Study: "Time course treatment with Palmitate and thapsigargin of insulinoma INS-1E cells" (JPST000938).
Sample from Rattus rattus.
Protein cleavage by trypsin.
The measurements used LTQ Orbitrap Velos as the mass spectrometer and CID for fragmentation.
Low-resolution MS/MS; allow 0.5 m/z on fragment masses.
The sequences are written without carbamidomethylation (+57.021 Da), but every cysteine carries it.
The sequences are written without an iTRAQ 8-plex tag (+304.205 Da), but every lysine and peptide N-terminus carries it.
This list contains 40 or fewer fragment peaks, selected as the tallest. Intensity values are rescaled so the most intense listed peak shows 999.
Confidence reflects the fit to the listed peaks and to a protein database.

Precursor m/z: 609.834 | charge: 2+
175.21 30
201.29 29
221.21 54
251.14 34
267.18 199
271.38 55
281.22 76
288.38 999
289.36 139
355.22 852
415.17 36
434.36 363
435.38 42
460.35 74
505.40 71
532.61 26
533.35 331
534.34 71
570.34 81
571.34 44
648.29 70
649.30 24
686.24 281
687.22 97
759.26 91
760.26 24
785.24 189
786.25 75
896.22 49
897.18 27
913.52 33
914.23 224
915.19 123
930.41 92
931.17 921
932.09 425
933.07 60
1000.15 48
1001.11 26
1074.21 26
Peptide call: EVPEGDLR, 99%
Modified residues: only the fixed ones; Bonds covered: 5 of 7; Neutral mass: 1217.653 Da
Peaks accounted for:
ion	m/z
y(1)	175.21
y(2)	288.38
b(1)	434.36
b(1) M+1	435.38
y(4)	460.35
a(2)	505.40
b(2)	533.35
b(2) M+1	534.34
y(6)	686.24
y(6) M+1	687.22
b(4)	759.26
b(4) M+1	760.26
y(7)	785.24
y(7) M+1	786.25
b(6)-H2O	913.52
b(6)	931.17
b(6) M+1	932.09